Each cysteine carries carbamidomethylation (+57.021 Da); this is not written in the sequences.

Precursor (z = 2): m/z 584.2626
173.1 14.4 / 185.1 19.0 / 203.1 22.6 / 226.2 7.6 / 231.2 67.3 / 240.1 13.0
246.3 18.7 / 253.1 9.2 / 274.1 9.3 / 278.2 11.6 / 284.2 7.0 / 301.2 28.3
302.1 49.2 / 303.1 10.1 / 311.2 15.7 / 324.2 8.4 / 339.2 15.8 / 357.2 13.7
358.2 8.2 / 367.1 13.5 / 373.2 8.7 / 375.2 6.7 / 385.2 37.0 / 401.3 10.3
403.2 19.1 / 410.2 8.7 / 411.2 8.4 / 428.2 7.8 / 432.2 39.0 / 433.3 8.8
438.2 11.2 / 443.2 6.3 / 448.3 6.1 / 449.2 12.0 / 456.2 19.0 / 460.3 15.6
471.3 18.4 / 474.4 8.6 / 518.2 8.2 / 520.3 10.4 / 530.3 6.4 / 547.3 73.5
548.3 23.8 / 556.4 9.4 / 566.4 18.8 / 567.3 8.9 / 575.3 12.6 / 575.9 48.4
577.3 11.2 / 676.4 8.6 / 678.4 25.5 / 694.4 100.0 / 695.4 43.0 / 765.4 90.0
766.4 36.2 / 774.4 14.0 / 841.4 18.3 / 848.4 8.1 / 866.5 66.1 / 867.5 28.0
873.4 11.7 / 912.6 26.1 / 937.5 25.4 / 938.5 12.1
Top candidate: DDATAFN(+0.98)GEVK
How sure: near certain, 98%
Chemical formula: C49H74N12O21 | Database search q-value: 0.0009 | Residues whose order the peaks leave open: G8-E9, V10-K11
Matched peaks: y6 = 694.4 | y7 = 765.4 | y5 = 547.3 | b2 = 231.2 | y8 = 866.5 | b3 = 302.1 | y6 13C = 695.4 | y4 = 432.2 | b4-H2O = 385.2 | y7 13C = 766.4 | y8 13C = 867.5 | y9 = 937.5 | y5 13C = 548.3 | a2 = 203.1 | b4 = 403.2 | b5-H2O = 456.2 | y2 = 246.3 | precursor-H2O++ = 575.3 | y9 13C = 938.5 | a3 or y5++ = 274.1 | y4 13C = 433.3 | y6-H2O = 676.4 | b5 = 474.4 | y8-H2O = 848.4 | b3-H2O = 284.2 | y5-NH3 = 530.3

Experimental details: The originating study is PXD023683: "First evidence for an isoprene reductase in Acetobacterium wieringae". Recorded for this sample: organism: enrichment culture (Acetobacterium wieringae and Comamonas sp.); material: cells; medium: H2/bicarbonate minimal medium; treatment: isoprene; time: 10 days. Proteolytic enzyme: trypsin. MS/MS on Orbitrap Fusion Lumos, fragmentation by HCD. The fragment scans are low resolution (about ±0.5 m/z).